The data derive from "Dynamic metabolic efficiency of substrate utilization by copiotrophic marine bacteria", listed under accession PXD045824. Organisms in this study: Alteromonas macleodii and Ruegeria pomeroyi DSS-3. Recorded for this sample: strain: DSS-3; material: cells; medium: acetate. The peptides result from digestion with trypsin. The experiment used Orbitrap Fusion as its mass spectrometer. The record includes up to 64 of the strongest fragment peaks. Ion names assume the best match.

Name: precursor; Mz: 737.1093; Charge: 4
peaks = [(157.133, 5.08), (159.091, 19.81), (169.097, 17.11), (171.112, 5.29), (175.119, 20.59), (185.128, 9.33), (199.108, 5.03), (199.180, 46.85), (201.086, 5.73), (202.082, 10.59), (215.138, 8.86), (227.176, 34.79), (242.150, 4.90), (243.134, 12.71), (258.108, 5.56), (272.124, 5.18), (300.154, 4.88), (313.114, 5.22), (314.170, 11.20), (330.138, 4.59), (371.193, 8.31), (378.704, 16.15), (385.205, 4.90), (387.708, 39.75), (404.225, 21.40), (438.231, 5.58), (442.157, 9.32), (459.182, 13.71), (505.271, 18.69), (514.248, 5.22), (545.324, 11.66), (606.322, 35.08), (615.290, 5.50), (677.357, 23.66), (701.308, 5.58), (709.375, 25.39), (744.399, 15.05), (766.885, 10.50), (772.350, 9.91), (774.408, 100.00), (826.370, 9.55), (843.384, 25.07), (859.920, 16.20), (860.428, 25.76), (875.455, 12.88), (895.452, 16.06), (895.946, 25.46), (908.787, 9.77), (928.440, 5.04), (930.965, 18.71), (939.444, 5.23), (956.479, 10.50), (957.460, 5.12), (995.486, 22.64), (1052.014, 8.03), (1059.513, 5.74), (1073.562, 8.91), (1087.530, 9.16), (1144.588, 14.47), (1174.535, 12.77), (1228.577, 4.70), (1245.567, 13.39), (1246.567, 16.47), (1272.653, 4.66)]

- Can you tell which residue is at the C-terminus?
  Arginine (R).

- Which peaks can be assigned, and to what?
  175.12 → y1 +R
404.23 → y4 +GAT
505.27 → y5 +T
606.32 → y6 +T
677.36 → y7 +A
774.41 → y8 +P
387.71 → y8++
875.46 → y9 +T
438.23 → y9++
709.38 → y14++
766.89 → y15++ +D
859.92 → y16++ +W
895.45 → y17++ +A
930.97 → y18++ +A
995.49 → y19++ +E
1052.01 → y20++ +I
1087.53 → y21++ +A
202.08 → b2 +SN
330.14 → b3 +Q
459.18 → b4 +E
701.31 → b6 +LE
772.35 → b7 +A
843.38 → b8 +A
956.48 → b9 +I
378.70 → y8-H2O++
313.11 → b3-NH3
442.16 → b4-NH3
826.37 → b8-NH3
939.44 → b9-NH3
157.13 → int(AI-CO)
169.10 → int(PA)
171.11 → int(TP-CO)
185.13 → int(AI)
199.11 → int(TP)
201.09 → int(EA)
215.14 → int(IT)
243.13 → int(EL)
258.11 → int(QE)
272.12 → int(EAA)
314.17 → int(LEA)
371.19 → int(QEL)
385.21 → int(LEAA)
159.09 → imm W
860.43 → y16++ 13C
895.95 → y17++ 13C

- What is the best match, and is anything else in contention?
  SNQELEAAIEAAWDARDSITPATTGATR 99%

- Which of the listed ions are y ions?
  y1, y4, y5, y6, y7, y8, y9, y14, y15, y16, y17, y18, y19, y20 and y21.

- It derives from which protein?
  2,3,4,5-tetrahydropyridine-2,6-dicarboxylate N-succinyltransferase (dapD, Q5LN75, Ruegeria pomeroyi), residues 2 to 29.

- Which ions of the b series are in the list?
  b2, b3, b4, b6, b7, b8 and b9.

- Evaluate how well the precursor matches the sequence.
  The theoretical m/z is 737.1113, which gives an error of -2.8 ppm.